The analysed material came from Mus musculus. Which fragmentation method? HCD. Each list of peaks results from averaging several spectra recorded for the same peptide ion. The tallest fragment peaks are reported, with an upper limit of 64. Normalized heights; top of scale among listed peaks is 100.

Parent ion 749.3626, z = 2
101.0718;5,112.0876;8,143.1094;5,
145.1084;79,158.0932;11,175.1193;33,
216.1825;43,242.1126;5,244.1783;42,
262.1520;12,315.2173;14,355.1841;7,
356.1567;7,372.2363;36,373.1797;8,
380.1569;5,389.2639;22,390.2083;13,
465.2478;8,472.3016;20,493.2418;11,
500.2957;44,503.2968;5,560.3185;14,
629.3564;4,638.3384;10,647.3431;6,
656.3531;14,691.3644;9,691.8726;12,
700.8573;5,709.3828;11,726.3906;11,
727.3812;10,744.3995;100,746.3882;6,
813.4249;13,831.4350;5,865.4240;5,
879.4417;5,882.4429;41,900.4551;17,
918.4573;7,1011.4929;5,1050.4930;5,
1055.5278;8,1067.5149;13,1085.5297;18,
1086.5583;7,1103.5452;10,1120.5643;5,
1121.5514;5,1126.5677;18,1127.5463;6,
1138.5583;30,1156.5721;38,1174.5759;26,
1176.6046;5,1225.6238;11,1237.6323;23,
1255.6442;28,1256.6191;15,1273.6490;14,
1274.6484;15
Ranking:
1) (itraq4)-VAGQSS(ph)PSGIQSR | 85%
2) (itraq4)-VAGQS(ph)SPSGIQSR | 15%
Modifications: an iTRAQ 4-plex tag on the N-terminus and phosphorylation on S6 | Molecular formula: C55[13C]3H101N19[15N]O24P | Calculated mass: 1496.7106 Da | Share of listed intensity explained: 60% | Bonds covered: 11 of 12 | Protein's organism: Mus musculus | Stretches of unproven order: S5-S6
Assigned peaks (first sequence): immonium Q (101.0718), immonium R-NH3 (112.0876), cleaved tag (145.1084), y(1)-NH3 (158.0932), y(1) (175.1193), a(1) (216.1825), int PSG (242.1126), b(1) (244.1783), y(2) (262.1520), b(2) (315.2173), b(3) (372.2363), y(3)-NH3 (373.1797), y(3) (390.2083), a(4) (472.3016), b(4) (500.2957), y(4) (503.2968), y(5) (560.3185), y(6) (647.3431), b(6)-H3PO4 (656.3531), y(7)-H2O (726.3906), y(7)-NH3 (727.3812), y(7) (744.3995), y(8)-H3PO4 (813.4249), y(9)-H3PO4 (900.4551), y(11)-H3PO4 (1085.5297), y(12)-H3PO4 (1156.5721), b(12)-H3PO4 (1225.6238)